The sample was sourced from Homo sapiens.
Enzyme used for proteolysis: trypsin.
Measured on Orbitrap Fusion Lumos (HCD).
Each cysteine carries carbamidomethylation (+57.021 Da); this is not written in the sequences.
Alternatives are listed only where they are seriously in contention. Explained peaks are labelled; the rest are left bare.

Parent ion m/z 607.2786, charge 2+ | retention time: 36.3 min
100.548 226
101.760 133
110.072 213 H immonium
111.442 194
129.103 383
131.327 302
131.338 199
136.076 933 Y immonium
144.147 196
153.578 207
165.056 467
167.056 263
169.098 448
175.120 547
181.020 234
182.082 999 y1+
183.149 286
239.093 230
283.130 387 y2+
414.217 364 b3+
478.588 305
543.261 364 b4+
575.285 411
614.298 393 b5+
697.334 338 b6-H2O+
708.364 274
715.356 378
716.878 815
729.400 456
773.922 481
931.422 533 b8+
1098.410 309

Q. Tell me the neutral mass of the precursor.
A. Computed: 1212.543 Da. Method: (m/z − 1.00728) × 2.

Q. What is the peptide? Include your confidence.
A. LYHEATTDTY (high)

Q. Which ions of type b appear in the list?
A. b3, b4, b5 and b8.

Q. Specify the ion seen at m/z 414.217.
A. The identity of the m/z 414.217 peak is b3+: the first 3 residues (LYH), charge 1+.

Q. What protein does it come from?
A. Transmembrane protein 70, mitochondrial (TMEM70, Q9BUB7), residues 170 to 179.